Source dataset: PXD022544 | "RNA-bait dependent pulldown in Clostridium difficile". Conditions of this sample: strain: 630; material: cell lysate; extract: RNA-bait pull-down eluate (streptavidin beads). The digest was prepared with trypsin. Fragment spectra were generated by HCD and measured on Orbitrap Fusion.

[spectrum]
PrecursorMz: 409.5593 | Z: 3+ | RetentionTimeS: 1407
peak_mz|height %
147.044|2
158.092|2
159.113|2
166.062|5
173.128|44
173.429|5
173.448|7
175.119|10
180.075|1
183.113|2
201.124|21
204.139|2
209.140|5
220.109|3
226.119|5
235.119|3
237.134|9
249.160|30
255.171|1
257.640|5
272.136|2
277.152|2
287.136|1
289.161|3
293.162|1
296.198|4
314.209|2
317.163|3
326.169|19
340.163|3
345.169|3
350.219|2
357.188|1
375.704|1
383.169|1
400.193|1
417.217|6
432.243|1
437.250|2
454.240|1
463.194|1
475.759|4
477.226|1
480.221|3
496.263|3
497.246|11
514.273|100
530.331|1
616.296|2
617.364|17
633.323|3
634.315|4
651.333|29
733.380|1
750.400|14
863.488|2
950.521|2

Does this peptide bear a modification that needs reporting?
No modifications to list.

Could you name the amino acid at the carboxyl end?
It is arginine (R).

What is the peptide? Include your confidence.
1. YISLVHPQNR, near certain, 99%

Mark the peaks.
158.092 is y1-NH3; 173.128 is IS-CO internal; 175.119 is y1; 183.113 is IS-H2O internal; 201.124 is IS internal; 209.140 is VH-CO internal; 226.119 is PQ internal; 235.119 is HP internal; 237.134 is VH internal; 249.160 is a2; 257.640 is y4++; 272.136 is y2-NH3; 277.152 is b2; 289.161 is y2; 296.198 is ISL-H2O internal; 314.209 is ISL internal; 326.169 is y5++; 340.163 is PQN internal; 350.219 is LVH internal; 375.704 is y6++; 400.193 is y3-NH3; 417.217 is y3; 432.243 is y7++; 437.250 is SLVH internal; 475.759 is y8++; 496.263 is y4-H2O; 497.246 is y4-NH3; 514.273 is y4; 634.315 is y5-NH3; 651.333 is y5; 733.380 is y6-NH3; 750.400 is y6; 863.488 is y7; 950.521 is y8